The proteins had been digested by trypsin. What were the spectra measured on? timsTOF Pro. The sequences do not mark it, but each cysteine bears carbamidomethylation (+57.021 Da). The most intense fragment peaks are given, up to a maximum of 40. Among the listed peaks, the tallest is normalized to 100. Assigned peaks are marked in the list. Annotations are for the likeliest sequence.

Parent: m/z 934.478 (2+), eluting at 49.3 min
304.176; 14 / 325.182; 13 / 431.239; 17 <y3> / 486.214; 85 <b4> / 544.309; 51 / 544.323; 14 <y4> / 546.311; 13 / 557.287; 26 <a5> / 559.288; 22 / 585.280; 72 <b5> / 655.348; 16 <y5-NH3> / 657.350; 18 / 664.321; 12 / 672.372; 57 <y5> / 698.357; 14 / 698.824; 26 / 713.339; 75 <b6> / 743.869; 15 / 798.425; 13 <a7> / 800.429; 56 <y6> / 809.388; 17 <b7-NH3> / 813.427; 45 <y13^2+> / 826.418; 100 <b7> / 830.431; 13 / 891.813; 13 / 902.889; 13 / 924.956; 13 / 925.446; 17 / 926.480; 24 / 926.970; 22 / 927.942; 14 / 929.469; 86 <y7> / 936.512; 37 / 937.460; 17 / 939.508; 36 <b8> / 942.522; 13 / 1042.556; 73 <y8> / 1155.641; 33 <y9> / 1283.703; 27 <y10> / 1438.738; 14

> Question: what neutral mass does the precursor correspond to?
With 1.00728 as the proton mass, (m/z − 1.00728) × 2 = 1866.941 Da.

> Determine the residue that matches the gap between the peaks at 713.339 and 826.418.
Observed difference: 113.079. Matching residue: leucine or isoleucine (L/I). Residue mass: 113.084.

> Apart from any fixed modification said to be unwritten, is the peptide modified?
Modifications to report: none.

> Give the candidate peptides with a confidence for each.
- LEQDVQILEQQLQQR 90%

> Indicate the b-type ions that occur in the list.
b4, b5, b6, b7 and b8.

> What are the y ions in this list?
y3, y4, y5, y6, y7, y8, y9, y10 and y13.

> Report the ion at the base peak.
mz=826.418; ion=b7; description=the first 7 residues (LEQDVQI), charge 1+